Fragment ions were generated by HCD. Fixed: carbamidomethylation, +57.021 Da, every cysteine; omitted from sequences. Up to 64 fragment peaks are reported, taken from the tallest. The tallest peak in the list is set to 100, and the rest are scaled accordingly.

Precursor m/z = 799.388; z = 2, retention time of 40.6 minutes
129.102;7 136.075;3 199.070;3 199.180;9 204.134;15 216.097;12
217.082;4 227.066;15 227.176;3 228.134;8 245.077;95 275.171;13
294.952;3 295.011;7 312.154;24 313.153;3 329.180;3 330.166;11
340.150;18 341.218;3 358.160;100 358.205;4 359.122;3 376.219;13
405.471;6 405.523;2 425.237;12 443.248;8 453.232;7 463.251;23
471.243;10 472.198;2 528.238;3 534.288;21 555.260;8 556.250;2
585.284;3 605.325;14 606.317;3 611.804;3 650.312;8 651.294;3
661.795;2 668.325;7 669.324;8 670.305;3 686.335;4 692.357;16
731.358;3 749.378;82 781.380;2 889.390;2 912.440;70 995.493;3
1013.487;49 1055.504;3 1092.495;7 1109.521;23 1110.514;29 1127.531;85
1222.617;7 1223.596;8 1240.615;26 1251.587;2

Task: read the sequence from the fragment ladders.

In neutral form, the 2+ precursor at m/z 799.388 has a mass of 1596.761 Da.

y fragments, read from the C-terminus, starting with one water and one proton (19.018):
y2 204.134: +185.116 = a gap that may be G + K (this step gives no order)
y3 275.171: +71.037 = A
y4 376.219: +101.048 = T
y5 463.251: +87.032 = S
y6 534.288: +71.037 = A
y7 605.325: +71.037 = A
y8 692.357: +87.032 = S
y9 749.378: +57.021 = G
y10 912.440: +163.062 = Y
y11 1013.487: +101.047 = T
y12 1127.531: +114.044 = N
y13 1240.615: +113.084 = L/I
Gap from the last y ion to MH+: 357.15 = a stretch of undetermined residues

b series, N-terminal end first, starting from the mass of a proton (1.007):
b2 245.077: +244.070 = a gap that may be D + E, or M(+15.99) + P (this step gives no order)
b3 358.160: +113.083 = L/I
b4 471.243: +113.083 = L/I
b5 585.284: +114.041 = N
b6 686.335: +101.051 = T

Sequence with mass gaps: [244.070 Da]LLNTYGSAASTA[185.116 Da]. Leu and Ile weigh the same, so both are written L.

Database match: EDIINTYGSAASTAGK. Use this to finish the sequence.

ED accounts for the 244.070 gap (calc. 244.070).
GK accounts for the 185.116 gap (calc. 185.116).
The whole peptide comes to 1596.763 Da, against 1596.761 measured.

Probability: 99%
Marked peaks: b3 = 358.160 | b2 = 245.077 | y12 = 1127.531 | y9 = 749.378 | y10 = 912.440 | y11 = 1013.487 | y12-NH3 = 1110.514 | y13 = 1240.615 | y12-H2O = 1109.521 | y5 = 463.251 | y6 = 534.288 | b3-H2O = 340.150 | y8 = 692.357 | b2-H2O = 227.066 | y2 = 204.134 | y7 = 605.325 | y4 = 376.219 | y3 = 275.171 | int(NT) = 216.097 | a3 = 330.166 | b4 = 471.243 | int(II-CO) = 199.180 | int(IN) = 228.134 | a4 = 443.248 | y13-NH3 = 1223.596 | y12-H2O^2+ = 555.260 | b6-H2O = 668.325 | b4-H2O = 453.232 | y1-H2O = 129.102 | b6 = 686.335 | a2 = 217.082 | y4-H2O = 358.205 | int(IIN) = 341.218 | y13-H2O^2+ = 611.804 | int(II) = 227.176 | int(INT) = 329.180 | b5 = 585.284 | imm. Y = 136.075 | b8-NH3 = 889.390